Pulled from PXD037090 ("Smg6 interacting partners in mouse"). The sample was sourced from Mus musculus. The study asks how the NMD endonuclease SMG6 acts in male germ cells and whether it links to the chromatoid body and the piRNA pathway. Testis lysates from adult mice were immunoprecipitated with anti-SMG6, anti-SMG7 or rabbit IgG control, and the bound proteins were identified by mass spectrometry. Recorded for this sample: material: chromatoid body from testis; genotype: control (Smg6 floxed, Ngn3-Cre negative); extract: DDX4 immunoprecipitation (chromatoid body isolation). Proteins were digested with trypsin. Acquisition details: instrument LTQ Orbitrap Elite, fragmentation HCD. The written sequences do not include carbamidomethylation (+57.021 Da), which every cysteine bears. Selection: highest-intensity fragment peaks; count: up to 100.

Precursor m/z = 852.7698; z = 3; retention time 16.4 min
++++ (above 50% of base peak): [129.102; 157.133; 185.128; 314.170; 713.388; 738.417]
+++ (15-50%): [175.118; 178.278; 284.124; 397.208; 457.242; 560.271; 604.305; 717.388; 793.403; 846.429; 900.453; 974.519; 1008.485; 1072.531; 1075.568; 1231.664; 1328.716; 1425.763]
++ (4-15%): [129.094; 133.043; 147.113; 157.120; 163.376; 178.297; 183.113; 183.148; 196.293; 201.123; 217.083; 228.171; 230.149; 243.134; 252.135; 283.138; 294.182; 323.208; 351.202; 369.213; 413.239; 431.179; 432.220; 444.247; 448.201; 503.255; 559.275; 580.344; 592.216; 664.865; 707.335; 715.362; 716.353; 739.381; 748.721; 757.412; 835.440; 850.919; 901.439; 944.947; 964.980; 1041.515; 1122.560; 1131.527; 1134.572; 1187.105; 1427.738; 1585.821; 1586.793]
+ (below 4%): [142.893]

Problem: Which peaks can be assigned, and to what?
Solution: 175.118: y(1) +R | 432.220: y(4) +GAE | 503.255: y(5) +A | 252.135: y(5)(2+) | 604.305: y(6) +T | 717.388: y(7) +I | 846.429: y(8) +E | 974.519: y(9) +K | 1075.568: y(10) +T | 1231.664: y(12) +GV | 1328.716: y(13) +P | 664.865: y(13)(2+) | 1425.763: y(14) +P | 713.388: y(14)(2+) | 1585.821: y(15) +C | 793.403: y(15)(2+) | 850.919: y(16)(2+) +D | 900.453: y(17)(2+) +V | 964.980: y(18)(2+) +E | 1008.485: y(19)(2+) +S | 1072.531: y(20)(2+) +K | 185.128: b(2) +AI | 314.170: b(3) +E | 413.239: b(4) +V | 757.412: b(7) +KSE | 1131.527: b(10) +VDC | 157.133: a(2) | 183.113: VT-H2O internal | 201.123: VT internal | 217.083: SE internal | 228.171: VK internal | 230.149: TK internal | 243.134: IE internal | 351.202: PPGV internal | 431.179: SEVD internal | 444.247: EVKS internal | 580.344: PPGVTK internal | 133.043: imm C(cam)

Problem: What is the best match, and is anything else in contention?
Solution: AIEVKSEVDCPPGVTKEITAGAER
Certainty: 0.99
Lower-ranked matches: none close

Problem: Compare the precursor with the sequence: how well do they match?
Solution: The m/z should be 852.7706 in theory, so the error is -1.0 ppm.

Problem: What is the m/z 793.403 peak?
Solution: The identity of the m/z 793.403 peak is y(15)(2+): the last 15 residues (CPPGVTKEITAGAER), charge 2+.